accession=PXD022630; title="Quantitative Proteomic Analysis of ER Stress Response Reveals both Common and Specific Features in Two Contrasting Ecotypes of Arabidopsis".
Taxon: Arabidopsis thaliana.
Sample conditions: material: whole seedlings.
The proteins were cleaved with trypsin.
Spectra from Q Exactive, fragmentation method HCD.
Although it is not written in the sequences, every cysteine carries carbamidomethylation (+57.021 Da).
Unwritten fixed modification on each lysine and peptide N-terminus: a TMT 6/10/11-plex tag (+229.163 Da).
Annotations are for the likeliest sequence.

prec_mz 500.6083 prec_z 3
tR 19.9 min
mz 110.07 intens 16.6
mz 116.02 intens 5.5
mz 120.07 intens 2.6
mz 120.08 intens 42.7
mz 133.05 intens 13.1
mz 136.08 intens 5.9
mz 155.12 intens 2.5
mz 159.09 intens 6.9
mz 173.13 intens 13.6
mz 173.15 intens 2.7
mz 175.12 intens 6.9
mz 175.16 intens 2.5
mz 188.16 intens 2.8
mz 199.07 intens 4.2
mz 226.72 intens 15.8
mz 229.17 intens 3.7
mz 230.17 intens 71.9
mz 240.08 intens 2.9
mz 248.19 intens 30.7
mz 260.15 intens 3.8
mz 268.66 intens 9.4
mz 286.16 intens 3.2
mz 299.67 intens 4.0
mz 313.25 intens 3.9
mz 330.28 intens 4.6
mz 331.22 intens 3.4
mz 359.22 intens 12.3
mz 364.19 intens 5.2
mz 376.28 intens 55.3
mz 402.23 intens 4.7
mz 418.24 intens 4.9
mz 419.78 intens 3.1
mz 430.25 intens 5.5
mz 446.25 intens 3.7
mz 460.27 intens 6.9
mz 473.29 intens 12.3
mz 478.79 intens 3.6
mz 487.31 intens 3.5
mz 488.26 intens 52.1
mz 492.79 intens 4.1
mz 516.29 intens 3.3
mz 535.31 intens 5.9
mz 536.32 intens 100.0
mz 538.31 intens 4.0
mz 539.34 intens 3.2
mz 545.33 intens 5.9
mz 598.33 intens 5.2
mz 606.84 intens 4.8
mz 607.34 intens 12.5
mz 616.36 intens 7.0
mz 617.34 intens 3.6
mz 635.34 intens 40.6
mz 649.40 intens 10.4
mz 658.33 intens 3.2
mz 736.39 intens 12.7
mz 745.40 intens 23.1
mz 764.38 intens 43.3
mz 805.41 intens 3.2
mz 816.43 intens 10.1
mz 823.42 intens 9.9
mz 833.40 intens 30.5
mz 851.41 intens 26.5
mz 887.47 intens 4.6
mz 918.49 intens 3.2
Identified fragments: 376.28 y1+; 536.32 y2+; 268.66 y2++; 649.40 y3+; 359.22 b1+; 488.26 b2+; 635.34 b3+; 764.38 b4+; 851.41 b5+; 260.15 y2-NH3++; 833.40 b5-H2O+; 331.22 a1+; 460.27 a2+; 607.34 a3+; 736.39 a4+; 823.42 a5+; 120.08 imm F; 133.05 imm C(cam); 230.17 intact tag
Shortlist:
1. EEFESICK, near certain, 99%
Elemental formula: C60[13C]8H108N12[15N]2O21S
Matched intensity: 66%
Bond coverage: 7 of 7
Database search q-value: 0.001
Measured neutral mass: 1498.803 Da
Order not shown by the fragments: none